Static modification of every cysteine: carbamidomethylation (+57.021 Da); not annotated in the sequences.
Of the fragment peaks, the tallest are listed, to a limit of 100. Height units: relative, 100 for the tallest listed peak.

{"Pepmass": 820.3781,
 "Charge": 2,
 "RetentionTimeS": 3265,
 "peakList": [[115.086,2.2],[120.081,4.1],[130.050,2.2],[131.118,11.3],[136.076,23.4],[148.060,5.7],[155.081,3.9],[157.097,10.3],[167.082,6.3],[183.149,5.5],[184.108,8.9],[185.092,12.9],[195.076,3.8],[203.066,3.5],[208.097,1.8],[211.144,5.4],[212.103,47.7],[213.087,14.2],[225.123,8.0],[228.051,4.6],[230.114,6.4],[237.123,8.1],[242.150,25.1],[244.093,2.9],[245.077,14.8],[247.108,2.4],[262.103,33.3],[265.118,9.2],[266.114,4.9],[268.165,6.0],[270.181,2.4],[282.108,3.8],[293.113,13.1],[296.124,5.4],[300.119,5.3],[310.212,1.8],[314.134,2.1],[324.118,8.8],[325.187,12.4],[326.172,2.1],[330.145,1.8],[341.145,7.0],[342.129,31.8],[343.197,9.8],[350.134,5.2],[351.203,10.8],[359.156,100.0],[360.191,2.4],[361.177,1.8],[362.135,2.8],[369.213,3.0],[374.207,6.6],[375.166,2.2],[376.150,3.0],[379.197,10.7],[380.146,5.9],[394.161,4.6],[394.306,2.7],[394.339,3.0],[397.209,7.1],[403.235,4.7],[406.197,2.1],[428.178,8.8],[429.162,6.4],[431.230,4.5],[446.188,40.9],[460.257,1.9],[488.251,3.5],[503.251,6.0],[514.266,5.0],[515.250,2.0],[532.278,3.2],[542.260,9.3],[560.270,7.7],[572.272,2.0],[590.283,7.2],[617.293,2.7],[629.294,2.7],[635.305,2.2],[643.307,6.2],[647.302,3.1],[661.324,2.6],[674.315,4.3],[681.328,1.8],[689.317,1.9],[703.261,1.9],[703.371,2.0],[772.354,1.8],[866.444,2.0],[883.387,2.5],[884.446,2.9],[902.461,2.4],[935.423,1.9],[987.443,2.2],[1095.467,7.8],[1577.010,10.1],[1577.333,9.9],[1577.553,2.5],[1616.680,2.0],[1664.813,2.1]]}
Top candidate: LQTYEGPLYESPNE [0.99]
PTMs: none
Elemental formula: C73H106N16O27
Mass error: +0.2 ppm
Bonds covered: 8 of 13
Taxon: Schistosoma mansoni
Observed mass: 1638.742 Da
Assignments: y1-H2O at 130.050, Imm-Y at 136.076, y1 at 148.060, internal-GP at 155.081, internal-SP-CO at 157.097, internal-SP-H2O at 167.082, internal-PL-CO at 183.149, internal-PN-CO at 184.108, internal-SP at 185.092, internal-PL at 211.144, internal-PN at 212.103, b2-NH3 at 225.123, internal-QT at 230.114, internal-TY-CO at 237.123, b2 at 242.150, y2-H2O at 244.093, y2-NH3 at 245.077, internal-TY-H2O at 247.108, y2 at 262.103, internal-TY at 265.118, internal-GPL at 268.165, internal-YE at 293.113, internal-ESP-H2O at 296.124, internal-ESP at 314.134, b3-H2O at 325.187, b3-NH3 at 326.172, y3-H2O at 341.145, y3-NH3 at 342.129, b3 at 343.197, internal-YEG at 350.134, y3 at 359.156, internal-YES-H2O at 362.135, internal-PLY at 374.207, internal-TYE-H2O at 376.150, internal-YES at 380.146, internal-TYE at 394.161, internal-EGPL at 397.209, internal-LYE at 406.197, y4-H2O at 428.178, y4-NH3 at 429.162, internal-GPLY at 431.230, y4 at 446.188, b4-H2O at 488.251, internal-PLYE at 503.251, internal-PLYES at 590.283, b5-H2O at 617.293, b5 at 635.305, b6-H2O at 674.315, b7-NH3 at 772.354, b8-H2O at 884.446, b8 at 902.461, y9-H2O at 987.443

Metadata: This sample is of Schistosoma mansoni origin. Experimental condition: material: esophageal fragment; time: adult, 45 days after mouse infection. The protein sample was treated with trypsin for digestion.